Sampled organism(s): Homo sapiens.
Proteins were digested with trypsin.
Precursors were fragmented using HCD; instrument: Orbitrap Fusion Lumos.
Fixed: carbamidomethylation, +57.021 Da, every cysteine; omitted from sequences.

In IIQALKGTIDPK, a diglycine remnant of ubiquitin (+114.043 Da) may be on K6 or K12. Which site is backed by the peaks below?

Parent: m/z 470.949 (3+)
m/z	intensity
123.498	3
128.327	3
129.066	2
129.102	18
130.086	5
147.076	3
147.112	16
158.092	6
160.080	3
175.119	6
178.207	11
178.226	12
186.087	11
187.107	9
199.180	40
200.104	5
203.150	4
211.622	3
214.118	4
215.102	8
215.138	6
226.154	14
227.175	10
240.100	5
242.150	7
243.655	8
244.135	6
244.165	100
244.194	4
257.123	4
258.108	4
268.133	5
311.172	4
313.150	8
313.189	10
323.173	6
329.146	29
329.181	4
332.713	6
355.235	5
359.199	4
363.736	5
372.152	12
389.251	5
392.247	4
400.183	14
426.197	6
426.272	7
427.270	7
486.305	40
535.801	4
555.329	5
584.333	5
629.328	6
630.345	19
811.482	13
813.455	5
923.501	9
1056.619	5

The fragment evidence, y1 at 147.112, y2 at 244.165 and y6 at 630.345, agrees with K6 but not with K12. The modification lies on K6, hence IIQALK(gg)GTIDPK.

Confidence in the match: 99%
Assigned peaks: y2 244.165, a2 199.180, y6 630.345, y1-H2O 129.102, y1 147.112, y2-H2O 226.154, b2 227.175, int(IQA) 313.189, b4 426.272, int(QALK(gg)) 555.329, y1-NH3 130.086, b3 355.235, y9 1056.619, b10(2+) 584.333, y3 359.199